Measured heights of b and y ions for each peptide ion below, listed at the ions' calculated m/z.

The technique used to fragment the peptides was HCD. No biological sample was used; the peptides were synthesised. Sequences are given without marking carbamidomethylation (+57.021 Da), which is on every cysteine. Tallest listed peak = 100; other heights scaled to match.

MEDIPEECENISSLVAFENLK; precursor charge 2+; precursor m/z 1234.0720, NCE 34
376.117: 100 b3
721.388: 31 y6
1107.604: 26 y10
261.090: 25 b2
650.351: 22 y5
374.240: 15 y3
503.282: 15 y4
820.456: 13 y7
147.113: 11 y1
1334.731: 10 y12
1020.572: 10 y9
260.197: 9 y2
844.339: 6 b7
1463.774: 5 y13
933.540: 5 y8

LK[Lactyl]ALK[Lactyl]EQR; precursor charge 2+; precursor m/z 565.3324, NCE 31
816.457: 100 y6
314.207: 33 b2
745.420: 26 y5
385.245: 21 b3
632.336: 16 y4
1016.573: 12 y7
303.178: 11 y2
508.790: 10 y7(2+)
432.220: 9 y3
175.119: 7 y1
498.329: 1 b4
408.732: 1 y6(2+)
373.214: 1 y5(2+)
827.487: 1 b6
698.445: 1 b5
316.672: 1 y4(2+)

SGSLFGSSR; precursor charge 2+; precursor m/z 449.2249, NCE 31
553.273: 100 y5
406.204: 81 y4
232.093: 31 b3
175.119: 27 y1
349.183: 25 y3
145.061: 17 b2
666.357: 15 y6
262.151: 9 y2
277.140: 8 y5(2+)
753.389: 6 y7
345.177: 6 b4
810.410: 4 y8
333.682: 3 y6(2+)
377.198: 2 y7(2+)
492.245: 1 b5